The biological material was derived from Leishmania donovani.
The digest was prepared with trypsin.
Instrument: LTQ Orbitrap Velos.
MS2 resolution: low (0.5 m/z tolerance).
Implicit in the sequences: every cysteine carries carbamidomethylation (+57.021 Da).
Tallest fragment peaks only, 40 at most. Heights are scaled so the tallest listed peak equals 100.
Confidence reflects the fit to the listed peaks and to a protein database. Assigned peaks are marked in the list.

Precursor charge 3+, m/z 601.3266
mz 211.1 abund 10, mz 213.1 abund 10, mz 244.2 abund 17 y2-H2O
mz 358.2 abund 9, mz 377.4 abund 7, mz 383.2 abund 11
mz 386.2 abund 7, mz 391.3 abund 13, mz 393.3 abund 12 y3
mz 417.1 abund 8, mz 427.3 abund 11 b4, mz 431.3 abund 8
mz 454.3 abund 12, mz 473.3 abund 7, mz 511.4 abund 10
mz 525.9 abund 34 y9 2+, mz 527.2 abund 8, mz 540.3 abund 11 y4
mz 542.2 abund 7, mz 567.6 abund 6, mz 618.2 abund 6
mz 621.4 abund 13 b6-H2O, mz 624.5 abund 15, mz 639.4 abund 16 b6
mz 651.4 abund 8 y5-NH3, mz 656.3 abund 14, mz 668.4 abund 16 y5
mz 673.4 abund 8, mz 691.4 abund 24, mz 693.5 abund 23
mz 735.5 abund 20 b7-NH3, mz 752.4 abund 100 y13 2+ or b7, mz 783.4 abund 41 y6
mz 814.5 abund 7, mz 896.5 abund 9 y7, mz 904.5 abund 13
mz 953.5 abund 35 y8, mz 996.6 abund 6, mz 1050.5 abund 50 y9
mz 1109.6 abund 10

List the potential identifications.
KGLKPDIPGLDQFMDK
Probability: 0.99
Competing matches: -

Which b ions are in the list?
b4 and b6.

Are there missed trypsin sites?
1 missed, following K1.